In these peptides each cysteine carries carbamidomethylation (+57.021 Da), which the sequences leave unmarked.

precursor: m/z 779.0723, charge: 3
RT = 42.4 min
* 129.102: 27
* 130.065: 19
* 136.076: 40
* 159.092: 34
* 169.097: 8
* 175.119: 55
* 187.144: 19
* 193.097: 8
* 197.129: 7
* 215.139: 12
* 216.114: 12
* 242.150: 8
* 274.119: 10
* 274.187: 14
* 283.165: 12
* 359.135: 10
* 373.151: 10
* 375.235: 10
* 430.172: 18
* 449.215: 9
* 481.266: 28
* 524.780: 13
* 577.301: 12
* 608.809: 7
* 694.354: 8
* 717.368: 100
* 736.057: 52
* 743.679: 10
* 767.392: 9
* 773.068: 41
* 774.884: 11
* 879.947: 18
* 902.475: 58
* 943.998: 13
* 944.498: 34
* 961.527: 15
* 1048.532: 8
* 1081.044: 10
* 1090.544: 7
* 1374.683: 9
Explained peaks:
175.119 → y1
283.165 → y4^2
961.527 → y8
481.266 → y8^2
524.780 → y9^2
717.368 → y13^2
774.884 → y14^2
879.947 → y16^2
943.998 → y17^2
736.057 → y19^3
449.215 → b3
902.475 → b7
608.809 → b10^2
1374.683 → b12
1081.044 → b19^2
944.498 → y8-NH3
773.068 → prec-H2O^3
169.097 → PA internal
359.135 → DWG internal
430.172 → DWGA internal
136.076 → immonium Y
159.092 → immonium W
ID: EYRKPIDWGAASPAVQ(+0.98)SFRR
Estimated confidence: 95%
Alternatives: none
Elemental formula: C105H159N31O30
Mass error: +3.5 ppm
Matched intensity: 74%
Backbone bonds with an ion: 10 of 19
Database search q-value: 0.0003
Species: Homo sapiens

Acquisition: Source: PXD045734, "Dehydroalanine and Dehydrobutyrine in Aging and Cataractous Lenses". Sample from Homo sapiens. Lens regions homogenized and split into water-soluble, urea-soluble and urea-insoluble fractions; reduced, alkylated, trypsin-digested, STAGE-tip cleaned; nanoLC C18 90-min gradient, Q Exactive Plus, data-dependent HCD MS/MS. Recorded for this sample: material: lens fiber cells; extract: urea-insoluble fraction; lens region: outer nucleus. Digestion protease: trypsin. Frag. method: HCD.